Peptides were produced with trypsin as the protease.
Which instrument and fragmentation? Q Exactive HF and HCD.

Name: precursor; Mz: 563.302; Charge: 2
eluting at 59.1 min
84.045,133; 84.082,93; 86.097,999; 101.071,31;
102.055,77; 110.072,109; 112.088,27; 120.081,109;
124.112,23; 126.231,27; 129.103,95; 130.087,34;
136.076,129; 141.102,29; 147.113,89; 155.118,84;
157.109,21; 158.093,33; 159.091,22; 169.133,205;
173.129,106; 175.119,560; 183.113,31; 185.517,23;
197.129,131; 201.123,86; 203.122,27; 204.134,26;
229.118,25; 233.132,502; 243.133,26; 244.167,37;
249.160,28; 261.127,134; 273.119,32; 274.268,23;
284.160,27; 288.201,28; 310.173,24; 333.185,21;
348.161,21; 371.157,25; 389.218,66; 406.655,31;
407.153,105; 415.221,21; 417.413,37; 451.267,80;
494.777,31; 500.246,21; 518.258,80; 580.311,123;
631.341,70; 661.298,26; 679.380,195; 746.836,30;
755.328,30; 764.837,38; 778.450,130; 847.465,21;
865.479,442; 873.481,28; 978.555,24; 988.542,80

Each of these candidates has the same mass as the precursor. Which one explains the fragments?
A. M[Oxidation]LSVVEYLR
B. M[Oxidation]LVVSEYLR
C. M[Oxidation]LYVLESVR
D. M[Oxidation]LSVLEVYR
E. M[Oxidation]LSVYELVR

Candidate A. The matched b and y ions number 10 for A, 7 for B, 4 for C, 7 for D and 7 for E.

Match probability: 99%
Identified fragments: 84.045 immonium E-H2O | 86.097 immonium L/I | 102.055 immonium E | 112.088 immonium R-NH3 | 136.076 immonium Y | 157.109 y1-H2O | 158.093 y1-NH3 | 173.129 LS-CO internal | 175.119 y1 | 183.113 LS-H2O internal | 197.129 b2-CH4SO | 201.123 LS internal | 229.118 VE internal | 233.132 a2 | 261.127 b2 | 284.160 b3-CH4SO | 288.201 y2 | 348.161 b3 | 415.221 SVVE internal | 451.267 y3 | 580.311 y4 | 679.380 y5 | 778.450 y6 | 847.465 y7-H2O | 865.479 y7 | 978.555 y8